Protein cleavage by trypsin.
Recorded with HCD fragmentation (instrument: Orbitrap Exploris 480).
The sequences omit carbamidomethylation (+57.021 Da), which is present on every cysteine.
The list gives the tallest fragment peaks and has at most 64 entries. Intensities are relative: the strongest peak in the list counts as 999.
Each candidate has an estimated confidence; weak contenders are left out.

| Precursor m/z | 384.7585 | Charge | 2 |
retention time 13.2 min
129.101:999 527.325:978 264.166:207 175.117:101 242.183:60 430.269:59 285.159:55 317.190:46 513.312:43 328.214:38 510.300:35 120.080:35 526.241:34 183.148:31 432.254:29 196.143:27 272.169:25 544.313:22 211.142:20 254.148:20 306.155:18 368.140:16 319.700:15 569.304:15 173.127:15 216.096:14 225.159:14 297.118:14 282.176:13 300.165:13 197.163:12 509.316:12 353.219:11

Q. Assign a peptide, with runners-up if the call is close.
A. IKPLAAR [very high]

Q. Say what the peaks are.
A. 175.117 y(1), 317.190 y(3), 430.269 y(4), 527.325 y(5), 264.166 y(5) 2+, 328.214 y(6) 2+, 242.183 b(2), 300.165 y(3)-NH3, 510.300 y(5)-NH3, 319.700 y(6)-NH3 2+, 225.159 b(2)-NH3, 183.148 PL-CO internal, 211.142 PL internal, 282.176 PLA internal